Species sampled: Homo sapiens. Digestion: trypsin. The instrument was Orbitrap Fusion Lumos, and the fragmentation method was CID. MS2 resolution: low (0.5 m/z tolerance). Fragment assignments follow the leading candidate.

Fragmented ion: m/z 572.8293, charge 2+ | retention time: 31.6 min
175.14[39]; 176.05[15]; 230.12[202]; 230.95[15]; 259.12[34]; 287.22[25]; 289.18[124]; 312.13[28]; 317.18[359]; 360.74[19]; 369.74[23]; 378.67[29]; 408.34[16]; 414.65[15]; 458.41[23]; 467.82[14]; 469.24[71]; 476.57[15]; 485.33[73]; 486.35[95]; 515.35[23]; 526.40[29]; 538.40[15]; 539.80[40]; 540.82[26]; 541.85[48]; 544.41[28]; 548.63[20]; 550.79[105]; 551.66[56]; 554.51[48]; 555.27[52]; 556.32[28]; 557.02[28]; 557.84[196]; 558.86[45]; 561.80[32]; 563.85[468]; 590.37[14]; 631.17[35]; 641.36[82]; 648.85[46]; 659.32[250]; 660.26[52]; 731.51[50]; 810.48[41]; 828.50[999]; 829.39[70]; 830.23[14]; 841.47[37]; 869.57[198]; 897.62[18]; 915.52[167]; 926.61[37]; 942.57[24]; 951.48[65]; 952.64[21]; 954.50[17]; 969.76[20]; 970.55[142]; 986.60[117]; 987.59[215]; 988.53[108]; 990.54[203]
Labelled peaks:
- y1 +R, 175.14
- y4 +PLT, 486.35
- y5²⁺ +S, 287.22
- y7 +AS, 731.51
- y8 +P, 828.50
- b1 +(tmt)-S, 317.18
- b3 +PA, 485.33
- b5 +SS, 659.32
- b7 +PL, 869.57
- b8 +T, 970.55
- y2-NH3, 259.12
- y4-NH3, 469.24
- y8-H2O, 810.48
- b5-H2O, 641.36
- a1, 289.18
- a4, 544.41
- a8, 942.57
- parent-H2O²⁺, 563.85
- b5 M+1, 660.26
- y8 M+1, 829.39
Hits: {"(tmt)-SPASSPLTR": "very high, 99%"}
Monoisotopic mass: 1143.6451 Da
Explained intensity: 58%
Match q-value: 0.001
Source protein: Proline/serine-rich coiled-coil protein 1 (PSRC1, Q6PGN9)
Neutral mass: 1143.644 Da
Order not shown by the fragments: P6-L7